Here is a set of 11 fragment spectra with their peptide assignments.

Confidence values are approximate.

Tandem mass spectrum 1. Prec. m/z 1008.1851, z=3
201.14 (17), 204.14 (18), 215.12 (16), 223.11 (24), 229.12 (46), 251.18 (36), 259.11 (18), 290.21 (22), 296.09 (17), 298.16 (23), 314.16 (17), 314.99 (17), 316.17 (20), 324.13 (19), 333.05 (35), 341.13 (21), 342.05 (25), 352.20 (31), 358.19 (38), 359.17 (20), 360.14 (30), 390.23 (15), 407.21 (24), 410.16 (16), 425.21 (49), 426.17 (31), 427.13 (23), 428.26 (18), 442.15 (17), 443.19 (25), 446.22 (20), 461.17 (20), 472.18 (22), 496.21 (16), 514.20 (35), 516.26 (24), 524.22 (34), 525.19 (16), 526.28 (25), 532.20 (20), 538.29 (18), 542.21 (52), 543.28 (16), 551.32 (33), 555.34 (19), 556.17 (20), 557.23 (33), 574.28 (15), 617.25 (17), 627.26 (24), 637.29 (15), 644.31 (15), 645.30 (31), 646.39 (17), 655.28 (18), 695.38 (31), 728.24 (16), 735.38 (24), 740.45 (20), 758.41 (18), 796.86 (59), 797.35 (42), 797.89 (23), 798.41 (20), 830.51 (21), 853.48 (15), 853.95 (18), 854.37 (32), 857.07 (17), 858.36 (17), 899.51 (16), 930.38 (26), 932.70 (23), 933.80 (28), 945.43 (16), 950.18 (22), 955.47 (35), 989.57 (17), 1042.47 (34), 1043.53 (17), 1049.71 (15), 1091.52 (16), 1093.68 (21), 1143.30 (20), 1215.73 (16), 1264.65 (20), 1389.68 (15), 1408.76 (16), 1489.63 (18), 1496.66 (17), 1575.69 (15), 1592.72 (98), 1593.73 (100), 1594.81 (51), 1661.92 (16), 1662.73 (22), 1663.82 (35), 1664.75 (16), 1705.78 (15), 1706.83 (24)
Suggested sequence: VEETTIAQSSSAILPSTSQGHYALFSLGK
ID confidence: 90%
Next best: none in contention
Identified fragments:
  201.14 a2
  204.14 y2
  229.12 b2
  333.05 y6^2+
  358.19 b3
  542.21 b5-18
  543.28 b5-18 13C
  551.32 y5
  655.28 b6-18
  735.38 y7
  796.86 y15^2+
  853.95 y16^2+
  854.37 b8-18
  858.36 b17^2+
  945.43 y18^2+
  1408.76 y13
  1592.72 y15
  1593.73 y15 13C
  1705.78 y16

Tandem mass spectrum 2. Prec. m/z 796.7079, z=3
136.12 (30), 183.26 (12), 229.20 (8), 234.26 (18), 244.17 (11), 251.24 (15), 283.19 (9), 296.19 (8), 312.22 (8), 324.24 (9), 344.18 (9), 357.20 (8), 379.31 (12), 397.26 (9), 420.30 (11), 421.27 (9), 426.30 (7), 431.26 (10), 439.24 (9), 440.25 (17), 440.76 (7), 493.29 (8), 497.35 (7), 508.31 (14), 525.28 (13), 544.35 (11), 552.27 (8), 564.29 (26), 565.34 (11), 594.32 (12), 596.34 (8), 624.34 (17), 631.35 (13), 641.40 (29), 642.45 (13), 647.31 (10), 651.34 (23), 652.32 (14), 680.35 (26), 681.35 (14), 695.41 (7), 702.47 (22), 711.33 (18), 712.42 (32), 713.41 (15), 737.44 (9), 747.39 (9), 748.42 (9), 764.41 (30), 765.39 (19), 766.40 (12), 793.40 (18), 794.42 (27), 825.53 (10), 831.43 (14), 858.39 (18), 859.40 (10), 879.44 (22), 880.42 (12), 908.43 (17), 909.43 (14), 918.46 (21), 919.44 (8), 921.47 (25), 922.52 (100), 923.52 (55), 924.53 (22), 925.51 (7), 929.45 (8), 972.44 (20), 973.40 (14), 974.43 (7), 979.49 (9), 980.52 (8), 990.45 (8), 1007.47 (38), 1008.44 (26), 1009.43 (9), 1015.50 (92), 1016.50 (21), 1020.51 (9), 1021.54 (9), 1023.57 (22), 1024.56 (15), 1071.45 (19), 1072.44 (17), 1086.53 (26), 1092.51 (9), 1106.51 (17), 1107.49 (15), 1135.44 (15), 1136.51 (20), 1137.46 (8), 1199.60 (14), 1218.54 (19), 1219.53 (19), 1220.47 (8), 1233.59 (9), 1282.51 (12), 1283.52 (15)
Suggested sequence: LHQNTGLDQVFYNFM[Oxidation]GSWSK
ID confidence: 99%
Next best: none in contention
Identified fragments:
  136.12 imm(Y)
  234.26 y2
  251.24 b2
  379.31 b3
  420.30 y3
  440.25 b8^2+
  493.29 b4
  564.29 y5
  565.34 y5 13C
  594.32 b5
  651.34 b6
  711.33 y6
  747.39 b7-17
  764.41 b7
  765.39 b7 13C
  858.39 y7
  859.40 y7 13C
  879.44 b8
  880.42 b8 13C
  972.44 y8
  973.40 y8 13C
  979.49 a9
  990.45 b9-17
  1007.47 b9
  1008.44 b9 13C
  1106.51 b10
  1107.49 b10 13C
  1135.44 y9
  1282.51 y10

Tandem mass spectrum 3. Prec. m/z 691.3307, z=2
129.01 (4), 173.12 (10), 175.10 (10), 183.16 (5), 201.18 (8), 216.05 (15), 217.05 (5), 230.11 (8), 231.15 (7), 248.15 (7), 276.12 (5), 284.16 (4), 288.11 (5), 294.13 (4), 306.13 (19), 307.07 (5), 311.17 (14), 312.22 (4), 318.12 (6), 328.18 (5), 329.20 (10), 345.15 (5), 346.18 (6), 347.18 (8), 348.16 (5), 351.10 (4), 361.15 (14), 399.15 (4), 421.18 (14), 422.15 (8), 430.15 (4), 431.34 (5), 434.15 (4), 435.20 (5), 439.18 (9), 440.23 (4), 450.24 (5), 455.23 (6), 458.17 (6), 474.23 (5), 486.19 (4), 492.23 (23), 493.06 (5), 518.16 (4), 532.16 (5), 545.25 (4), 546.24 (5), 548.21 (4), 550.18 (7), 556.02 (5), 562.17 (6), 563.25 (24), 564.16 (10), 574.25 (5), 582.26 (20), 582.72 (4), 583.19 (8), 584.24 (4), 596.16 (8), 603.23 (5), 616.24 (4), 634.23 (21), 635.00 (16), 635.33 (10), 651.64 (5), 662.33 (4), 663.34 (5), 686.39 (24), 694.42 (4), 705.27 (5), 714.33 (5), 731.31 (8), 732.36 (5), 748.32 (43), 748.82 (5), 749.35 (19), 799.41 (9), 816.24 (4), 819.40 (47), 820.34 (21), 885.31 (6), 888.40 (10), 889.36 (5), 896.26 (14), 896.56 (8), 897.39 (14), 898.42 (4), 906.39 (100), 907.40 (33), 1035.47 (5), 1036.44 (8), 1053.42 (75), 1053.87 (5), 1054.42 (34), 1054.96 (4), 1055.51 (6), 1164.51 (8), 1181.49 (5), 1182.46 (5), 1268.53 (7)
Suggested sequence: LSQFSANAAGEMR
ID confidence: 99%
Next best: none in contention
Identified fragments:
  173.12 a2
  175.10 y1
  183.16 b2-18
  201.18 b2
  288.11 y2-18
  306.13 y2
  311.17 b3-18
  329.20 b3
  435.20 y3
  458.17 b4-18
  474.23 y4-18
  492.23 y4
  493.06 y4 13C
  563.25 y5 or b5
  582.26 y11-18^2+
  634.23 y6
  731.31 b7-17 or y7-17
  748.32 y7
  819.40 y8
  820.34 y8 13C
  888.40 y9-18
  906.39 y9
  907.40 y9 13C
  1035.47 y10-18
  1036.44 y10-17
  1053.42 y10
  1164.51 y11-17
  1181.49 y11
  1268.53 y12

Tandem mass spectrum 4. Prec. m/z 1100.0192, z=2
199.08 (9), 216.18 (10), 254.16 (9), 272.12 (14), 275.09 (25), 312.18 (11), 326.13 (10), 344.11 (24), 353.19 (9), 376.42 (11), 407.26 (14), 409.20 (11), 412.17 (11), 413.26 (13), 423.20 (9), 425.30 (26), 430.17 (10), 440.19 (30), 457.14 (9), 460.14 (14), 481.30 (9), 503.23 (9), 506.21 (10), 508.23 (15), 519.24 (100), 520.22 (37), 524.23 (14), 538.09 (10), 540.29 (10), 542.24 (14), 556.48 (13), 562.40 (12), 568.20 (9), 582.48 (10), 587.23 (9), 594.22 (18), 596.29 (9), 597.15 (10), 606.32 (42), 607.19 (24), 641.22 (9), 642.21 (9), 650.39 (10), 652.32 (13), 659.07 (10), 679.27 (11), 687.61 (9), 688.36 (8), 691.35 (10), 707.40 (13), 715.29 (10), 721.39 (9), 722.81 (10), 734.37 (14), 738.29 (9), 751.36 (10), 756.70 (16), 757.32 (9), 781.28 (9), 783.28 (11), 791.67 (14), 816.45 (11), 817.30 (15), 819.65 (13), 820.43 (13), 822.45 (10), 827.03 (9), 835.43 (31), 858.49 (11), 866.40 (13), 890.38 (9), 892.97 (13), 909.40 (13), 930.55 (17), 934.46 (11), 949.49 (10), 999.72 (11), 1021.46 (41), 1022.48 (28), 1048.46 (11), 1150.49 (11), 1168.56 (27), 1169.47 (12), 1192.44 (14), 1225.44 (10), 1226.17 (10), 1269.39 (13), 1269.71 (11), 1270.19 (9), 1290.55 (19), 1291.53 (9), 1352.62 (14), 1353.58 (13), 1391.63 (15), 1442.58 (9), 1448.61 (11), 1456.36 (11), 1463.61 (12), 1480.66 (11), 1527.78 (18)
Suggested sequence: VDEPTLQM[Oxidation]TFSVNDSPFAGK
ID confidence: 99%
Next best: none in contention
Identified fragments:
  275.09 y3
  326.13 b3-18
  344.11 b3
  413.26 a4
  423.20 b4-18
  519.24 y5
  520.22 y5 13C
  524.23 b5-18
  542.24 b5
  606.32 y6
  721.39 y7
  783.28 b7
  835.43 y8
  930.55 b8
  934.46 y9
  1021.46 y10
  1022.48 y10 13C
  1168.56 y11
  1169.47 y11 13C
  1269.71 y12

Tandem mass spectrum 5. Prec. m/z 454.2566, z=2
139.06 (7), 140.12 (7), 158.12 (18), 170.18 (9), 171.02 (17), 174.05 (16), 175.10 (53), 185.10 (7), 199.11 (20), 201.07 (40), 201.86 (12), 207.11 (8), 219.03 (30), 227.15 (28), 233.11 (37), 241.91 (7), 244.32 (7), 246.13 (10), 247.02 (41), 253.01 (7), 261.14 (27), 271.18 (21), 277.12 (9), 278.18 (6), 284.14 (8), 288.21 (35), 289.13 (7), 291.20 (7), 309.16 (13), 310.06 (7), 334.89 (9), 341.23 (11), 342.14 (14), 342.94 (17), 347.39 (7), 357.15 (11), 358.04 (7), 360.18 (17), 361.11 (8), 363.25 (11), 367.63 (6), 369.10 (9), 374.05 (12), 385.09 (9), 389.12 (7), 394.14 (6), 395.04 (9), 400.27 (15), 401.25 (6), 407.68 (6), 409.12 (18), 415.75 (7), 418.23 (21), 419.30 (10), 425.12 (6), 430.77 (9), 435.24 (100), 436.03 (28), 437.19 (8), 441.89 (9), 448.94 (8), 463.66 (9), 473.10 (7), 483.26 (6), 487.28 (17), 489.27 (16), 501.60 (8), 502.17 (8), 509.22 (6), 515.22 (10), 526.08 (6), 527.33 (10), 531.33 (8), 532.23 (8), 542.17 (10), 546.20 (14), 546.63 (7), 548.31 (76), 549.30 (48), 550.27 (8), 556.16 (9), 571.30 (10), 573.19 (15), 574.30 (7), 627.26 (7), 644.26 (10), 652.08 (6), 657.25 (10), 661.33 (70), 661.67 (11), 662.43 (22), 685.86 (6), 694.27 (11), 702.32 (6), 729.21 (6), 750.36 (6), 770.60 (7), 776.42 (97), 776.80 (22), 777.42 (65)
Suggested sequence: MDLIFLR
ID confidence: 99%
Next best: none in contention
Identified fragments:
  175.10 y1
  219.03 a2
  247.02 b2
  271.18 y2-17
  288.21 y2
  342.14 b3-18
  360.18 b3
  418.23 y3-17
  435.24 y3
  531.33 y4-17
  548.31 y4
  661.33 y5
  776.42 y6

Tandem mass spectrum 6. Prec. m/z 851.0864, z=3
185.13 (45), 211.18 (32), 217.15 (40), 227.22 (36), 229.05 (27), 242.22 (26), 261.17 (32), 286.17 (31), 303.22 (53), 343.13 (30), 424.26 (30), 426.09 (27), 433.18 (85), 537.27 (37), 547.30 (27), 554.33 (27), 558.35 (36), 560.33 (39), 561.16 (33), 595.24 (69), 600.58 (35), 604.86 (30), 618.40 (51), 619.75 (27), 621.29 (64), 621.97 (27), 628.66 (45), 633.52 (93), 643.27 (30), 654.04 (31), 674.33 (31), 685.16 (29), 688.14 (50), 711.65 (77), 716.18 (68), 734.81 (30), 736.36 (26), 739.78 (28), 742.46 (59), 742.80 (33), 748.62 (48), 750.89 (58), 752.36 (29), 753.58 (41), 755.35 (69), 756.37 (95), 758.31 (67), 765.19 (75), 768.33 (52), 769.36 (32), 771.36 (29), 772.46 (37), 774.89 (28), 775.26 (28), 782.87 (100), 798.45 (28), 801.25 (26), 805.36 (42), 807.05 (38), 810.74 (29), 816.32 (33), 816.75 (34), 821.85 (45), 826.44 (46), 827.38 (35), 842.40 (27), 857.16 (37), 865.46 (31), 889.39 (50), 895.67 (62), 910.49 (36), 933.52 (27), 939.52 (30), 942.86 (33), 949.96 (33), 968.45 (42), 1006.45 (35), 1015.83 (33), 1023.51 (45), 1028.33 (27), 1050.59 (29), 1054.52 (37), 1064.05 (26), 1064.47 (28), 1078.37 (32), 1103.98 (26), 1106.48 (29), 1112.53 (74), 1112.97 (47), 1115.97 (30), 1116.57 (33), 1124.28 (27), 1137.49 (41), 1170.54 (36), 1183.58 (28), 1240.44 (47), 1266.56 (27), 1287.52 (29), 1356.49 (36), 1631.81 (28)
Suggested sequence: LVDPTSGHIYIDGEDIAHADEKR
ID confidence: 99%
Next best: none in contention
Identified fragments:
  185.13 a2
  303.22 y2
  547.30 y4
  618.40 y5
  621.29 y11^2+
  685.16 b13^2+
  734.81 y13^2+
  755.35 y6
  807.05 b15^2+
  816.75 y14^2+
  826.44 y7
  939.52 y8
  1054.52 y9
  1064.47 y19^2+
  1103.98 y20-17^2+ or y20-18^2+
  1112.53 y20^2+
  1115.97 b21-18^2+
  1170.54 y21^2+
  1183.58 y10
  1631.81 y14

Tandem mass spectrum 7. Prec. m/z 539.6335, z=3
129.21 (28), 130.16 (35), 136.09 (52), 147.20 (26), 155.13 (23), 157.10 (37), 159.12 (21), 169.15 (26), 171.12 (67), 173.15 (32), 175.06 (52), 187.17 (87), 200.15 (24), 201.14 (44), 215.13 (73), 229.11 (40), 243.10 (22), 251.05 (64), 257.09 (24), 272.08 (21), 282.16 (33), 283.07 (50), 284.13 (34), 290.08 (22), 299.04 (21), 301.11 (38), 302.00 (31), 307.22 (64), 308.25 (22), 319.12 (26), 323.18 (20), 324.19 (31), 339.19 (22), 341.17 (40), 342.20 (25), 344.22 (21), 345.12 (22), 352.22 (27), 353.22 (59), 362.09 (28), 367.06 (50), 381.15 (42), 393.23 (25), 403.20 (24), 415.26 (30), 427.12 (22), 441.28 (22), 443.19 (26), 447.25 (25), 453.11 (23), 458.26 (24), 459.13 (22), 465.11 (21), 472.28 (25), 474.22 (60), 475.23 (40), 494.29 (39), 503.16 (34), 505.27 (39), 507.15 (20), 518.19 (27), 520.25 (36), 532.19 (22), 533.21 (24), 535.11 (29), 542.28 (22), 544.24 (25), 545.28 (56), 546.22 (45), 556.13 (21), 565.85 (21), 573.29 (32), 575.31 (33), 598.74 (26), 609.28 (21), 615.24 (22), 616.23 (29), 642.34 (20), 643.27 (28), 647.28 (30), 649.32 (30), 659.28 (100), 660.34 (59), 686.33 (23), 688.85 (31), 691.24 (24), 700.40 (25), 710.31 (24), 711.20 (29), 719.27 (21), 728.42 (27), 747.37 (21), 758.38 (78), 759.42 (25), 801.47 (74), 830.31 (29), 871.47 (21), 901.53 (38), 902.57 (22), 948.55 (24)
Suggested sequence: TLELTSTIVNAALDR
ID confidence: 99%
Next best: none in contention
Identified fragments:
  157.10 y1-18
  175.06 y1
  187.17 a2
  215.13 b2
  272.08 y2-18
  290.08 y2
  344.22 b3
  403.20 y3
  474.22 y4
  545.28 y5
  659.28 y6
  758.38 y7 or y14^2+
  871.47 y8

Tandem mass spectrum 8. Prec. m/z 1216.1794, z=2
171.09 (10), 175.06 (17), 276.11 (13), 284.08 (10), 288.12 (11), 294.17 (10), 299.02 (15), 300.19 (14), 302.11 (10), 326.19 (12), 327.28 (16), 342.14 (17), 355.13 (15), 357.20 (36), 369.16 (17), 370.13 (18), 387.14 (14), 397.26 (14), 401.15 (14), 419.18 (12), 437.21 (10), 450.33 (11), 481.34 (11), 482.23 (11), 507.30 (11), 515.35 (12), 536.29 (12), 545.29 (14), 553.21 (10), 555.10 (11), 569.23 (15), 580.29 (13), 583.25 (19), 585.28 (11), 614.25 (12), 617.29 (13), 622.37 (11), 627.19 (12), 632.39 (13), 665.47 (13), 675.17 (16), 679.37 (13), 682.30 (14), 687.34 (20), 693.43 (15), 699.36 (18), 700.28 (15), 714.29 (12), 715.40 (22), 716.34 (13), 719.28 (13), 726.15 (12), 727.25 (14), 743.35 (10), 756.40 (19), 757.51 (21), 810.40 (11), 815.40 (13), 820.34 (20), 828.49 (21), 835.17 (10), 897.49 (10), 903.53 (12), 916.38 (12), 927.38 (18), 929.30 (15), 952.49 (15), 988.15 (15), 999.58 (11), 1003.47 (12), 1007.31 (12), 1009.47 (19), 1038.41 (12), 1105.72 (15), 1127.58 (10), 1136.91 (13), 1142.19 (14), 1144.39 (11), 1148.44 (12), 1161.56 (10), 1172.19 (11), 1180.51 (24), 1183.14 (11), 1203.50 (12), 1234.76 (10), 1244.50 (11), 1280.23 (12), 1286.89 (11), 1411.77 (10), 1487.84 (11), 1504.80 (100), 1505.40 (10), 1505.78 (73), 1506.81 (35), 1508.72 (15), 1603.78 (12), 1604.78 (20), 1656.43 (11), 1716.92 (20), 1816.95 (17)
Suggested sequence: KVEGTTVLVPTNTNFATIASVIR
ID confidence: 90%
Next best: none in contention
Identified fragments:
  175.06 y1
  288.12 y2
  357.20 b3
  387.14 y3
  397.26 b4-17
  515.35 b5
  545.29 y5
  687.34 a7
  715.40 b7
  716.34 b7 13C
  810.40 b8-18
  828.49 b8
  1504.80 y14
  1603.78 y15
  1716.92 y16

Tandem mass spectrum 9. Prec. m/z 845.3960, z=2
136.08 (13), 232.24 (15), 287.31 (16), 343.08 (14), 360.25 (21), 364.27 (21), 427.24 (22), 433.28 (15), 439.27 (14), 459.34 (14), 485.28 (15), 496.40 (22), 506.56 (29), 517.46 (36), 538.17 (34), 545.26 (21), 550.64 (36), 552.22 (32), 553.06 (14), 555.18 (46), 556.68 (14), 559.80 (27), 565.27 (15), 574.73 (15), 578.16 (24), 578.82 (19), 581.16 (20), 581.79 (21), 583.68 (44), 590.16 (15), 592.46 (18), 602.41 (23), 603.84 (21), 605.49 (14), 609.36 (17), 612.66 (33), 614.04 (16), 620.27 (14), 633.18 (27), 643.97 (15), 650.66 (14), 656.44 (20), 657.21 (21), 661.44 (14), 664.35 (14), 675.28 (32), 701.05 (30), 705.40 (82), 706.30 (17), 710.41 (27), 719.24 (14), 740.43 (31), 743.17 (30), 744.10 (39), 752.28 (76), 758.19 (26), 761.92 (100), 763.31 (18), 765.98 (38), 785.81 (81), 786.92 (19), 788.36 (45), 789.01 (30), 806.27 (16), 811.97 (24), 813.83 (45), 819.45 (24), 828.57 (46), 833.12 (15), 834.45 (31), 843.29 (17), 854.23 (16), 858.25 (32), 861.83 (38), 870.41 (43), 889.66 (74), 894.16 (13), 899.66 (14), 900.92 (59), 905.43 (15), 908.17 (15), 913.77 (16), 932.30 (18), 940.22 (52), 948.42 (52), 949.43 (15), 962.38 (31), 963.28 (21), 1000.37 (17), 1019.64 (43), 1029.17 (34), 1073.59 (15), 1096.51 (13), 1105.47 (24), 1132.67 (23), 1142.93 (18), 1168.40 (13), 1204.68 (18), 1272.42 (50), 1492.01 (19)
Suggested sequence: VVNNMIATENDEQGR
ID confidence: 90%
Next best: none in contention
Identified fragments:
  232.24 y2
  343.08 y3-17
  360.25 y3
  427.24 b4
  843.29 b8
  948.42 y8
  949.43 y8 13C
  1019.64 y9
  1132.67 y10

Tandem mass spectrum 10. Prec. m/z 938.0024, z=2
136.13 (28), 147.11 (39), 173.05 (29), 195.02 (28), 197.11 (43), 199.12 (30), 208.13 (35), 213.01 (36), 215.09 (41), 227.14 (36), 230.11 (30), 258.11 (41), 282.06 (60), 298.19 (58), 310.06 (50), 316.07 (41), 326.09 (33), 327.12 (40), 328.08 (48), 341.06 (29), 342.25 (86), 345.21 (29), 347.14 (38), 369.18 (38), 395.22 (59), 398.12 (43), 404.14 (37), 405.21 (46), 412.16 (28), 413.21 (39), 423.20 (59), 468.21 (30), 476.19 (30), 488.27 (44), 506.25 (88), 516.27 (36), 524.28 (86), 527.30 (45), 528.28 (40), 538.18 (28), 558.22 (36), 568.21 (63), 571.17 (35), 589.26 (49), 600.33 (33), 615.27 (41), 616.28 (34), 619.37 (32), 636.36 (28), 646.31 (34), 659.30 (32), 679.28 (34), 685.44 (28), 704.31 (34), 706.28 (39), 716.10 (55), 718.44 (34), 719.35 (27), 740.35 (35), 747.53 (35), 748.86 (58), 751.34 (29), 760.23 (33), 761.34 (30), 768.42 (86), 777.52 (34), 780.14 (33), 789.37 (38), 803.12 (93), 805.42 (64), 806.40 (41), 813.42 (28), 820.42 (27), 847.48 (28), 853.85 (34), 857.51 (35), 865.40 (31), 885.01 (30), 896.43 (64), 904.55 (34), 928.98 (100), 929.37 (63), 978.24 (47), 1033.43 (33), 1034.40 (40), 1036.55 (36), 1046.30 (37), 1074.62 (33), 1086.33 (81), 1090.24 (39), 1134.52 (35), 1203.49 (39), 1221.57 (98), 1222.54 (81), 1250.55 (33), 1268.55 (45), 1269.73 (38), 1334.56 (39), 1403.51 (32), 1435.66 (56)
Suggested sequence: QPTITISTEVTDLETVK
ID confidence: 99%
Next best: none in contention
Identified fragments:
  147.11 y1
  327.12 b3
  347.14 y3
  412.16 a4
  476.19 y4
  589.26 y5
  636.36 b6-18
  704.31 y6
  718.44 y13^2+
  805.42 y7
  806.40 y7 13C
  904.55 y8
  928.98 precursor-18^2+
  1033.43 y9
  1134.52 y10
  1221.57 y11
  1222.54 y11 13C
  1334.56 y12
  1435.66 y13

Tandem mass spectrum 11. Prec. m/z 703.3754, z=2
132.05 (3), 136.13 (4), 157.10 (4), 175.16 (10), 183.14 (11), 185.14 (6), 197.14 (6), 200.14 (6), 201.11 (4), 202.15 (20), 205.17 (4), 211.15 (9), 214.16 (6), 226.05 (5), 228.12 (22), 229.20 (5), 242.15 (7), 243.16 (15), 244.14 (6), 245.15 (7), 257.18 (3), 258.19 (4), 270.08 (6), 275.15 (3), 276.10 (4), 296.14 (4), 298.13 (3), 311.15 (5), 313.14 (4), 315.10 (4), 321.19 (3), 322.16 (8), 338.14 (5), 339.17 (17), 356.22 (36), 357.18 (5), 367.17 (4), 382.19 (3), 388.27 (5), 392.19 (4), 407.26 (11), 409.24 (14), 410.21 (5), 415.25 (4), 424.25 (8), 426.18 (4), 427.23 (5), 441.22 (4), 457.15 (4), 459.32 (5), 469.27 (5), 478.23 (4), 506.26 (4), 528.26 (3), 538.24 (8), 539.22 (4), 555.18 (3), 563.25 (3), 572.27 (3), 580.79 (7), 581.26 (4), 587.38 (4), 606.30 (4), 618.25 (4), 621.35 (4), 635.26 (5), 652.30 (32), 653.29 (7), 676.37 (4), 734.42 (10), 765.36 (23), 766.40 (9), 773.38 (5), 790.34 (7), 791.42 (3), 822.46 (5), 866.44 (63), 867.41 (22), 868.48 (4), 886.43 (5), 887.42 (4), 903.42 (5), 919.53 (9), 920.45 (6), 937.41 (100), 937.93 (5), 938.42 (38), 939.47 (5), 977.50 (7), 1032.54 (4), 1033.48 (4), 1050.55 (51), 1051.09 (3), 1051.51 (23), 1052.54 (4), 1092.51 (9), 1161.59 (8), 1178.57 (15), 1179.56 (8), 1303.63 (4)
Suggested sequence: LNQLATINESFR
ID confidence: 99%
Next best: none in contention
Identified fragments:
  157.10 y1-18
  175.16 y1
  200.14 a2
  211.15 b2-17
  228.12 b2
  322.16 y2
  338.14 b3-18
  339.17 b3-17
  356.22 b3
  357.18 b3 13C
  392.19 y3-17
  409.24 y3
  410.21 y3 13C
  441.22 a4
  469.27 b4
  538.24 y4
  539.22 y4 13C
  635.26 y5-17
  652.30 y5
  653.29 y5 13C
  765.36 y6
  766.40 y6 13C
  866.44 y7
  867.41 y7 13C
  868.48 b8
  919.53 y8-18
  937.41 y8
  1032.54 y9-18
  1033.48 y9-17
  1050.55 y9
  1161.59 y10-17
  1178.57 y10
  1179.56 y10 13C

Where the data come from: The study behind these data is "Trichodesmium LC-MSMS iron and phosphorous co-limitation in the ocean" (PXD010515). The biological source of the sample is Trichodesmium erythraeum IMS101. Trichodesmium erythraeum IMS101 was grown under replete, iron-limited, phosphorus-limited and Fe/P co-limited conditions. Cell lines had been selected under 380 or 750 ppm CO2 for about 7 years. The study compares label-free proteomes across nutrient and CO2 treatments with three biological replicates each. Recorded for this sample: strain: IMS101. Enzyme: trypsin. The experiment used Orbitrap Fusion as its mass spectrometer. Fragment tolerance: 0.5 m/z.